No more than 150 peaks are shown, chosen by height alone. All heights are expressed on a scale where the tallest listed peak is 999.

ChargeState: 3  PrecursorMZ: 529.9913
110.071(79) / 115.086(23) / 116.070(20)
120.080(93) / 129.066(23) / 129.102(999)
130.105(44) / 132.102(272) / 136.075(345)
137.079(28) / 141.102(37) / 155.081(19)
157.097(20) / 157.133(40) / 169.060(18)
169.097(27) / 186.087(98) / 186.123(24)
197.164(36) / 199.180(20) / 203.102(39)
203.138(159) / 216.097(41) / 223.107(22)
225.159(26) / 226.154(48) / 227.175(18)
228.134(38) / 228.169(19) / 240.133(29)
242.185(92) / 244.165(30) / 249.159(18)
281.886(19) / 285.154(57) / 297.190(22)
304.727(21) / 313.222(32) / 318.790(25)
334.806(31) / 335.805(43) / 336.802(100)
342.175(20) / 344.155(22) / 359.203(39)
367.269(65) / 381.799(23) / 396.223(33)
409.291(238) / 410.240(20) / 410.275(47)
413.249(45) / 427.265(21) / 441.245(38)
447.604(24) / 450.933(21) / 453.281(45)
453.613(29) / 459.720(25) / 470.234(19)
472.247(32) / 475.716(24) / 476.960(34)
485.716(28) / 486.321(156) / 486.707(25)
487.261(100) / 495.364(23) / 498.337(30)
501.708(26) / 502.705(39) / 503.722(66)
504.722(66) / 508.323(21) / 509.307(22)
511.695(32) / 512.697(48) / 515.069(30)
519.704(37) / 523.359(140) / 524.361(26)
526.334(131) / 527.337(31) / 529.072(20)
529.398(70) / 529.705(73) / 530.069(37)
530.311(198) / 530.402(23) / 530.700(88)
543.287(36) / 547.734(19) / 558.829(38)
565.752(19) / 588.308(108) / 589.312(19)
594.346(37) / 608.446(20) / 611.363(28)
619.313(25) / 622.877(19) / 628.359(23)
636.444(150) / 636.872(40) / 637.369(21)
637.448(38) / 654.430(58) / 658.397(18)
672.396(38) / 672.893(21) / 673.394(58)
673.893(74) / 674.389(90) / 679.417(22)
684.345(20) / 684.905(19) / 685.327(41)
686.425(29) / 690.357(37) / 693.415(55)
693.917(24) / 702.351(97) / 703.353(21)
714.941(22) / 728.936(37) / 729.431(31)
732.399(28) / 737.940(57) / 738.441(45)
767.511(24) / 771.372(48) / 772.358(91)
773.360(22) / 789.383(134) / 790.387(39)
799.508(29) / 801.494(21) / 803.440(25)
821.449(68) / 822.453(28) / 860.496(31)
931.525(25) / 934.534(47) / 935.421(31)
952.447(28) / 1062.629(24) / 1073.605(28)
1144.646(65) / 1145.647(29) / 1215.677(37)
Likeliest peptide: LKANVKIFKSQGAAL (high)
Molecular formula: C73H126N20O19; Theoretical neutral mass: 1586.9508 Da; Error: +0.8 ppm; Explained intensity: 22%; Bond coverage: 9 of 14
What each peak is: 132.102 is y1, 203.138 is y2, 526.334 is b5, 120.080 is F immonium, 242.185 is b2, 674.389 is y13++ 13C, 673.893 is y13++, 821.449 is y8, 654.430 is b6, 737.940 is y14++, 285.154 is internal-ANV, 693.415 is b13++, 934.534 is y9, 413.249 is internal-KANV, 738.441 is y14++ 13C, 728.936 is b14++, 313.222 is b3, 729.431 is b14++ 13C, 527.337 is b5 13C, 498.337 is a5, 822.453 is y8 13C, 225.159 is b2-NH3, 803.440 is y8-H2O, 693.917 is b13++ 13C, 1062.629 is y10, 767.511 is b7, 509.307 is b5-NH3, 344.155 is internal-SQGA, 427.265 is b4, 508.323 is b5-H2O, 410.240 is b4-NH3, 684.905 is b13-NH3++

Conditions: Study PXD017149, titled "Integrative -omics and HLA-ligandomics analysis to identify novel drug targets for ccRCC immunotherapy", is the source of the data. Organism of origin: Homo sapiens. Conditions of this sample: material: tumor tissue; clinical group: clear cell renal cell carcinoma; extract: HLA class II peptides (Tü39 and L243 immunoprecipitation). Protease digestion: not performed. The instrument was LTQ Orbitrap, and the fragmentation method was HCD.